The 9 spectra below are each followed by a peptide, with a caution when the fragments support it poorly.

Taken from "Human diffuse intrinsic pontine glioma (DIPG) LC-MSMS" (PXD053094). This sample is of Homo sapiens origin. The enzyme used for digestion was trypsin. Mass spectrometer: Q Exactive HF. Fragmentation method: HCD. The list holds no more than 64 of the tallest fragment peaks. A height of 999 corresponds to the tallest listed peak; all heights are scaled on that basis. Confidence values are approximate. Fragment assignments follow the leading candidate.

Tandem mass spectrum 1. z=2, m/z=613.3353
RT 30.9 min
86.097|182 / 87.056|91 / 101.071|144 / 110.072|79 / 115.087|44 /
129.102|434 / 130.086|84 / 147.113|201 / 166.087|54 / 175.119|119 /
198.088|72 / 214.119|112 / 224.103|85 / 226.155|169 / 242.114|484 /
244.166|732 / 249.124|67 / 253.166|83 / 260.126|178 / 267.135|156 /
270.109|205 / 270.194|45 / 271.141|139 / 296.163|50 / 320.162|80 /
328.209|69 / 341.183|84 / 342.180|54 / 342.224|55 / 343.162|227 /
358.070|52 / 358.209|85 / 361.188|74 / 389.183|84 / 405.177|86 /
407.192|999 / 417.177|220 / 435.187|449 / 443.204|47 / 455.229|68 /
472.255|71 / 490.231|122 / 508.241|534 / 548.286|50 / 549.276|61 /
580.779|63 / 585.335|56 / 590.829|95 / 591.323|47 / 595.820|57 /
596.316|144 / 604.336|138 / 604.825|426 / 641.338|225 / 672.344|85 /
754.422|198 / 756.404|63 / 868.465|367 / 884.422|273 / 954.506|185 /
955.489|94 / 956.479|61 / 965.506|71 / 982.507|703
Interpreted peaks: y1 (147.113); y2 (244.166); y3 (358.209); y4 (472.255); y5 (585.335); y8 (956.479); b2 (270.194); b5 (641.338); b6 (754.422); b7 (868.465); b8 (982.507); y1-H2O (129.102); y1-NH3 (130.086); y2-H2O (226.155); y3-NH3 (341.183); y4-NH3 (455.229); y9-NH3²⁺ (548.286); b2-NH3 (253.166); a8 (954.506); p-H2O²⁺ (604.336); p-NH3²⁺ (604.825); internal-INN (342.180); immonium L/I (86.097); immonium N (87.056); immonium Q (101.071)
Rank 1: IRQNEINNPK (99%)
Mods: none
Formula: C51H88N18O17
Source protein: Splicing factor 3A subunit 1 (SF3A1, Q15459)
Residues: 71-80

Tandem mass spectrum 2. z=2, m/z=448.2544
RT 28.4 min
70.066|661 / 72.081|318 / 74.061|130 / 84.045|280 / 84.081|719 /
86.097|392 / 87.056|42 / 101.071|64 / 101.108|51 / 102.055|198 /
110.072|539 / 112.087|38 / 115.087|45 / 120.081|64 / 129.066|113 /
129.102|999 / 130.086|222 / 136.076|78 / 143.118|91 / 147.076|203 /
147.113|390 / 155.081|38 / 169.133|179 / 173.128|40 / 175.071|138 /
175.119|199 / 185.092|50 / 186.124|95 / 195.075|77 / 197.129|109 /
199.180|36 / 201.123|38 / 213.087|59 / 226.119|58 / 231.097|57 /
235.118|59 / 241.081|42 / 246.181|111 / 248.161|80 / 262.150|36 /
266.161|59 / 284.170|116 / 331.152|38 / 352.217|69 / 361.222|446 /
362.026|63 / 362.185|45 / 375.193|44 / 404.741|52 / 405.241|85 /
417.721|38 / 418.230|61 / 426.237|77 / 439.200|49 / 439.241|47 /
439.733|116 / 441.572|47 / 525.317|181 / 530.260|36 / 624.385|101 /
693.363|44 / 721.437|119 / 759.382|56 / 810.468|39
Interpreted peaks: y1 (147.113); y2 (284.170); y4 (525.317); y5 (624.385); y6 (721.437); y6²⁺ (361.222); y7²⁺ (404.741); b2 (175.071); b7²⁺ (375.193); y1-H2O (129.102); y1-NH3 (130.086); y2-H2O (266.161); a2 (147.076); p-H2O²⁺ (439.241); p-NH3²⁺ (439.733); internal-PV-CO (169.133); internal-SP (185.092); internal-PV (197.129); immonium P (70.066); immonium V (72.081); immonium Q-NH3 (84.045); immonium K-NH3 (84.081); immonium L/I (86.097); immonium Q (101.071); immonium K (101.108); immonium H (110.072)
Rank 1: SSPVLQHK (99%)
Mods: none
Formula: C39H66N12O12
Source protein: Girdin (CCDC88A, Q3V6T2)
Residues: 1652-1659

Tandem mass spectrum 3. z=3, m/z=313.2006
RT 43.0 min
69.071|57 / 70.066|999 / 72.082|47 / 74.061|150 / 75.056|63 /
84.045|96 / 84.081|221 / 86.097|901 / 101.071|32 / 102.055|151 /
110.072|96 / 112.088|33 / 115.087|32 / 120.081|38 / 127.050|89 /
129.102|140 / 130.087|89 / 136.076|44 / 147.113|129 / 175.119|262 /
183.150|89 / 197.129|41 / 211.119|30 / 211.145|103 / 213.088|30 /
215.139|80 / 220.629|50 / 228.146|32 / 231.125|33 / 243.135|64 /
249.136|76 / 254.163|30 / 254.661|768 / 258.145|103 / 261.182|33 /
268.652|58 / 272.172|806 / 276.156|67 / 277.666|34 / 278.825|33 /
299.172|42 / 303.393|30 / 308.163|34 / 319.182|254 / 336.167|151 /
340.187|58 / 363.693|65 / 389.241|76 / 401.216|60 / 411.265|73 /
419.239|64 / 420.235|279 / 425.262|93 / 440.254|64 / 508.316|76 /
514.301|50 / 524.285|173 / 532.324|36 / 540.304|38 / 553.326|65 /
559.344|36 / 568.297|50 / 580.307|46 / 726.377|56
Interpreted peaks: y1 (147.113); y1²⁺ (74.061); y2 (276.156); y3 (389.241); y5 (559.344); y1-H2O (129.102); y1-NH3 (130.087); y2-H2O (258.145); b2-NH3 (249.136); b4-NH3 (419.239); b5-NH3 (532.324); immonium E-H2O (84.045); immonium K-NH3 (84.081); immonium L/I (86.097); immonium E (102.055); immonium H (110.072)
Rank 1: KHLGLLEK (95%)
Mods: none
Formula: C43H76N12O11
Source protein: Probable U3 small nucleolar RNA-associated protein 11 (UTP11, Q9Y3A2)
Residues: 26-33

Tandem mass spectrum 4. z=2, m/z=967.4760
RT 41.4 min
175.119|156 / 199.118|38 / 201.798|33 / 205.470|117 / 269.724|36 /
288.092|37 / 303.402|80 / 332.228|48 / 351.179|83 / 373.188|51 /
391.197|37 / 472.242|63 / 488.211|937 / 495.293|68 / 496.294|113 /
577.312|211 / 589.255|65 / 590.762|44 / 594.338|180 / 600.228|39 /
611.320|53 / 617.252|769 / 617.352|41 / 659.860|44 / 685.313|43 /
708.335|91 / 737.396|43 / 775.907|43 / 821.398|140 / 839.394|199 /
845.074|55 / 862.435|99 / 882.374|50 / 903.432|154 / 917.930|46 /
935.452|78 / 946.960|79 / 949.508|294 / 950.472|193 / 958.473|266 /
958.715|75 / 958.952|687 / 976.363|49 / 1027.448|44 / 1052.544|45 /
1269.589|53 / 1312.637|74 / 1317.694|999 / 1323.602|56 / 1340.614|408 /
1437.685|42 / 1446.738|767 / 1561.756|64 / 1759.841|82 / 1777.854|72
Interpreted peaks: y1 (175.119); y5 (594.338); y11 (1052.544); y14 (1317.694); y15 (1446.738); y16 (1561.756); y18 (1777.854); b3 (373.188); b4 (488.211); b5 (617.252); b13 (1269.589); b14 (1340.614); b15 (1437.685); b18 (1759.841); y5-NH3 (577.312); b5-NH3 (600.228); b12-H2O²⁺ (590.762); b14-NH3 (1323.602); p-H2O²⁺ (958.473); p-NH3²⁺ (958.952)
Rank 1: RSEDEPPAASASAAPPPQR (99%)
Mods: none
Formula: C80H128N26O30
Source protein: PRKC apoptosis WT1 regulator protein (PAWR, Q96IZ0)
Residues: 107-125

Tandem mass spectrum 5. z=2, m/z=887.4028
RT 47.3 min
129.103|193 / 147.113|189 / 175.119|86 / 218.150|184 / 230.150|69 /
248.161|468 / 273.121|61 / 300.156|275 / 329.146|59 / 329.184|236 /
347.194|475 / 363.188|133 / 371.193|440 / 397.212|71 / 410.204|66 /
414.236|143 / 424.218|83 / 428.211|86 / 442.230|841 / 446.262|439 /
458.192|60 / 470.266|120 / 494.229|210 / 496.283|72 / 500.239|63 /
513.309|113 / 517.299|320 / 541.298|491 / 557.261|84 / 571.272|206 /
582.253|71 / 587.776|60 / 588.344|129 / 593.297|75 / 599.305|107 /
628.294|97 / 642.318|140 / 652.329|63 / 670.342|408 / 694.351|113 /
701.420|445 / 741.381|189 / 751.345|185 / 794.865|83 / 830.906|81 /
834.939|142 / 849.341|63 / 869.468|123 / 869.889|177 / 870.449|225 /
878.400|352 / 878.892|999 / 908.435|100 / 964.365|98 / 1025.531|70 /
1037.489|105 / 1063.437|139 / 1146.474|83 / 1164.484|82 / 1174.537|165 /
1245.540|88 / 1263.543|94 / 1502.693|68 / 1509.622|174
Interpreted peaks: y1 (147.113); y2 (248.161); y3 (363.188); y4 (494.229); y5 (593.297); y6 (694.351); y8 (908.435); y9 (1037.489); y10 (1174.537); y10²⁺ (587.776); y13²⁺ (751.345); y14²⁺ (794.865); b3 (273.121); y1-H2O (129.103); y2-H2O (230.150); b6-H2O (582.253); b8-NH3 (849.341); b9-NH3 (964.365); b10-NH3 (1063.437); b11-NH3 (1164.484); b12-NH3 (1263.543); b14-NH3 (1509.622); p-H2O²⁺ (878.400); p-NH3²⁺ (878.892)
Rank 1: QGSPTEHEDVTVMDTK (99%)
Mods: none
Formula: C72H116N20O30S
Source protein: Inositol 1,4,5-trisphosphate-gated calcium channel ITPR2 (ITPR2, Q14571)
Residues: 955-970

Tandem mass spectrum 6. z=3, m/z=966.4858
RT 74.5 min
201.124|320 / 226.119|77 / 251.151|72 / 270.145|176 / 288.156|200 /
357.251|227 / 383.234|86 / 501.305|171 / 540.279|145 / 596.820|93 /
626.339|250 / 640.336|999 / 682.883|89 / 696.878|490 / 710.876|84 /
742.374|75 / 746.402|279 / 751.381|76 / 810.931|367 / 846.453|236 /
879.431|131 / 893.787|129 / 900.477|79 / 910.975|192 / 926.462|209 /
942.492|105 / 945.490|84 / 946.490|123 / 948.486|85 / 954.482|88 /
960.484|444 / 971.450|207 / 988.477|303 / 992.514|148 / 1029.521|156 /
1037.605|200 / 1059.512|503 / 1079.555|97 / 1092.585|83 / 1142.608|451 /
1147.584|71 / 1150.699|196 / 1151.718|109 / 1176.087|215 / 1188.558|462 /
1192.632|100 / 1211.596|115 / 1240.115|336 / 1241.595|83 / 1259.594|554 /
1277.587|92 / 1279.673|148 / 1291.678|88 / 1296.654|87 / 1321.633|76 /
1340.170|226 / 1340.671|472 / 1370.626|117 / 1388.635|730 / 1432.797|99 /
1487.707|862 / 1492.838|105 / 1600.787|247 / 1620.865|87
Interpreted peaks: y9 (1037.605); y10 (1150.699); y13 (1492.838); y14 (1620.865); p-H2O³⁺ (960.484)
Rank 1: LKEEDM[+15.9949]AMNAQQDNILYQTVTGLKK (35%) / LKEEDMAM[+15.9949]NAQQDNILYQTVTGLKK (25%)
Same sequence; the site is what is uncertain.

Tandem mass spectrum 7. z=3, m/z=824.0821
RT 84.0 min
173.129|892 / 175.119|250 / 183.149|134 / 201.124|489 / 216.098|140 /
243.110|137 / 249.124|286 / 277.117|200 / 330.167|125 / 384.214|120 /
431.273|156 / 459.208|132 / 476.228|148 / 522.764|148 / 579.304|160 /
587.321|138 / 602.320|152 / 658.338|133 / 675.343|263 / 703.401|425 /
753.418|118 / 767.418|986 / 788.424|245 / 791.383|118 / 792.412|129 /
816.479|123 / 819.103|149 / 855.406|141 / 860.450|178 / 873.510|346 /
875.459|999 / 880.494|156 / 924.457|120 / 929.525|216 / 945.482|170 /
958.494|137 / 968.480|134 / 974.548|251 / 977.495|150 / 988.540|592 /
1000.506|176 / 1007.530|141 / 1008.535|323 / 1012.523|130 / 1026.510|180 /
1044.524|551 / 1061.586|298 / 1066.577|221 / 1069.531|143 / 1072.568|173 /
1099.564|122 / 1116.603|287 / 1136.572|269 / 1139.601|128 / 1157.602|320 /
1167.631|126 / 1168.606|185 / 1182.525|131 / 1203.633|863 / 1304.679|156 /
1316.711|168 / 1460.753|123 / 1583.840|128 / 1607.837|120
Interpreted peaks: y1 (175.119); y4 (476.228); y8 (924.457); b2 (277.117); b9 (1044.524); y4-NH3 (459.208); y17-NH3²⁺ (968.480); b9-H2O (1026.510); a2 (249.124)
Rank 1: EFLQNLDALHDHLATIYPGM[+15.9949]R (55%)

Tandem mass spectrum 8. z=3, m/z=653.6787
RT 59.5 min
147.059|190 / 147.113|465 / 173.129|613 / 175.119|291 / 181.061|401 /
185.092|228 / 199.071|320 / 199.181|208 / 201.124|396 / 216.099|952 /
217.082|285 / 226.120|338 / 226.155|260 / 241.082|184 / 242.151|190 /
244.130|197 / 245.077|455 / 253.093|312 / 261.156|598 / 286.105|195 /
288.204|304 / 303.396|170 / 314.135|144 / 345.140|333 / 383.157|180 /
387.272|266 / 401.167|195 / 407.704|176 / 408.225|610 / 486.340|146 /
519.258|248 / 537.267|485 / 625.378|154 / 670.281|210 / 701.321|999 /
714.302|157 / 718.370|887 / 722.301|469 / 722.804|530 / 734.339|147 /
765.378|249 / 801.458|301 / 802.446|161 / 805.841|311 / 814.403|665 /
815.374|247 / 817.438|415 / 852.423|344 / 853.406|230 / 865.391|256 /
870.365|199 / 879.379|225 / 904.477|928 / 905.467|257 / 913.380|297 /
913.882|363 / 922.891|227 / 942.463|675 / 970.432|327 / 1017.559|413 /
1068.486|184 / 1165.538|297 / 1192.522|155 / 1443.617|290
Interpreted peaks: y1 (147.113); y6 (718.370); y7 (817.438); y8 (904.477); y9 (1017.559); b6 (701.321); b7 (814.403); b7²⁺ (407.704); b8 (942.463); internal-SQE (345.140)
Rank 1: QRDETALQLSVSQEQVK (90%)
Mods: none
Formula: C81H139N25O31
Source protein: Thyroid receptor-interacting protein 11 (TRIP11, Q15643)
Residues: 1651-1667

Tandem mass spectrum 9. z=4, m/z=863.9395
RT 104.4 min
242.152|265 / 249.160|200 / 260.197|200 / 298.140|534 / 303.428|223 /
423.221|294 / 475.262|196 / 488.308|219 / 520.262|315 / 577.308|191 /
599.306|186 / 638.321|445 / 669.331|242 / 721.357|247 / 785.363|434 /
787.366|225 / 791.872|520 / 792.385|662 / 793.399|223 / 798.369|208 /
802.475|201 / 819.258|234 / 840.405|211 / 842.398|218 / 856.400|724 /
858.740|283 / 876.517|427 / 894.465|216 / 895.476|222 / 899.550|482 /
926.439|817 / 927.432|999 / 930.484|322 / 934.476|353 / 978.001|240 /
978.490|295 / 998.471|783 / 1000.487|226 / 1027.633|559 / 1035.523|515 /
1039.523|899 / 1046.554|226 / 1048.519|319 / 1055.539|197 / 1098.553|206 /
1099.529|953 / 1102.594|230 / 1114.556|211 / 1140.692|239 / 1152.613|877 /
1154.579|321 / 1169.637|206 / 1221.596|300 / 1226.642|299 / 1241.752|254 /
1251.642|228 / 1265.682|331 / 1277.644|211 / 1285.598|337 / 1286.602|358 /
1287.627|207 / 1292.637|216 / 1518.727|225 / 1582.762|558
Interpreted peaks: y4 (475.262); y5 (638.321); y6 (785.363); y7 (856.400); y8 (927.432); y9 (998.471); y10 (1099.529); y11 (1285.598); y14 (1582.762); y14²⁺ (791.872); b10 (1152.613); b11 (1265.682); y9-CH4SO (934.476); y10-CH4SO (1035.523); y11-CH4SO (1221.596); y12-CH4SO (1292.637); y14-CH4SO (1518.727); internal-PEA (298.140); y11 isotope (1286.602)
Rank 1: IIPALSNWEQILYVTEPEAWTAAAM[+15.9949]YQATR (90%)
Mods: oxidation on M25
Formula: C158H238N38O47S
Source protein: Bystin (BYSL, Q13895)
Residues: 206-235